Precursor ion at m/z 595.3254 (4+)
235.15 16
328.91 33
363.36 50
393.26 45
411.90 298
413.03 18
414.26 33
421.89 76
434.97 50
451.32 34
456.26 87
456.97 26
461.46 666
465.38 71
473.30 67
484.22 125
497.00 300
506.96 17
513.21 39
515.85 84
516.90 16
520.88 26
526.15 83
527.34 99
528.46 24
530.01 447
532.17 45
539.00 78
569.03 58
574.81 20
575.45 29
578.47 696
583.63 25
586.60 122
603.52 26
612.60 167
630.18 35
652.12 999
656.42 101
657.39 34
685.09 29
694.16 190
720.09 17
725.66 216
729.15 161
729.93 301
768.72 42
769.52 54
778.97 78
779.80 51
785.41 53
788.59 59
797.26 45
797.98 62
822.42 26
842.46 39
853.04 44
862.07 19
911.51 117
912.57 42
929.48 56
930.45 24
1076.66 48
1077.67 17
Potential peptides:
* [+229.1629]-ALLEEGSFFYAVPHDPK[+229.1629] - secure, 99%
Modified residues: a TMT 6/10/11-plex tag on the N-terminus and a TMT 6/10/11-plex tag on K17; Elemental formula: C107[13C]8H170N22[15N]2O30; Error: +0.0 ppm; Intensity explained: 76%; Cleavages seen: 12 of 16; Taxon: Paratrimastix pyriformis
Ions assigned:
473.30: y2 +PK[+229.1629]
822.42: y5 +PHD
411.90: y5 2+
461.46: y6 2+ +V
497.00: y7 2+ +A
578.47: y8 2+ +Y
652.12: y9 2+ +F
725.66: y10 2+ +F
484.22: y10 3+
414.26: b2 +[+229.1629]-AL
527.34: b3 +L
656.42: b4 +E
785.41: b5 +E
842.46: b6 +G
929.48: b7 +S
1076.66: b8 +F
539.00: b8 2+
612.60: b9 2+ +F
694.16: b10 2+ +Y
729.15: b11 2+ +A
778.97: b12 2+ +V
456.26: y2-NH3
526.15: y12-H2O 3+
911.51: b7-H2O
530.01: b8-H2O 2+
528.46: b3 isotope
657.39: b4 isotope
912.57: b7-H2O isotope
930.45: b7 isotope
1077.67: b8 isotope

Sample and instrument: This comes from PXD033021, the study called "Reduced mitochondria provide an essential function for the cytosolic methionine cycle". This one is from Paratrimastix pyriformis. The sample: material: cells; tmt channels: differential centrifugation subcellular fractions (LOPIT). Proteolysis was carried out with trypsin. Instrument: Orbitrap Fusion; fragmentation: CID. Expect fragment mass errors of up to 0.5 m/z.